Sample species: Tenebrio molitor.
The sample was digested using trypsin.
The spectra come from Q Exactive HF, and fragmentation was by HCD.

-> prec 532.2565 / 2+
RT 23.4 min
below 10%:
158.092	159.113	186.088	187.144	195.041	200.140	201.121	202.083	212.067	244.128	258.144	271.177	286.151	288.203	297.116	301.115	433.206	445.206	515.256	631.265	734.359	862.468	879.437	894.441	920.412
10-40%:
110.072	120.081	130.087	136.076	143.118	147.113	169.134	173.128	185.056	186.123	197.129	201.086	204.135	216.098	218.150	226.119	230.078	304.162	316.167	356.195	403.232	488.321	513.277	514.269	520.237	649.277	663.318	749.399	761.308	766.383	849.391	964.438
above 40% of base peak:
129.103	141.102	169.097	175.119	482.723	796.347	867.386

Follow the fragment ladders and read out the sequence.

The precursor m/z of 532.2565 at charge 2+ translates to a neutral mass of 1062.498 Da.

y series | from C-terminus | start H2O + H+ (19.018):
y1 147.113: +128.095 = K
y2 204.135: +57.022 = G
y4 433.206: +229.071 = maybe D + N; order not shown
y5 520.237: +87.031 = S
y6 649.277: +129.040 = E
y7 796.347: +147.070 = F
y8 867.386: +71.039 = A
y9 964.438: +97.052 = P
End of the y ladder to MH+: 99.07 = V

These singly charged ions give only part of the sequence: VPAFES[229.071 Da]GK.

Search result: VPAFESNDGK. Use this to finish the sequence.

229.071: ND, 229.070 by calculation
Whole peptide: calculated 1062.498 Da, measured 1062.498.

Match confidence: 99%
Assigned peaks: 129.103 [y(1)-H2O+], 796.347 [y(7)+], 867.386 [y(8)+], 482.723 [y(9)++], 147.113 [y(1)+], 204.135 [y(2)+], 130.087 [y(1)-NH3+], 520.237 [y(5)+], 649.277 [y(6)+], 169.134 [a(2)+], 197.129 [b(2)+], 964.438 [y(9)+], 120.081 [F immonium], 316.167 [internal PAF], 186.123 [y(2)-H2O+], 445.206 [internal PAFE], 631.265 [y(6)-H2O+], 433.206 [y(4)+]
Likely also present: DNAQDKADAMEGQAK [z=3] - 218.150 [y(2)+], 230.078 [b(2)+], 301.115 [b(3)+], 403.232 [y(4)+], 663.318 [y(6)+], 920.412 [y(9)+]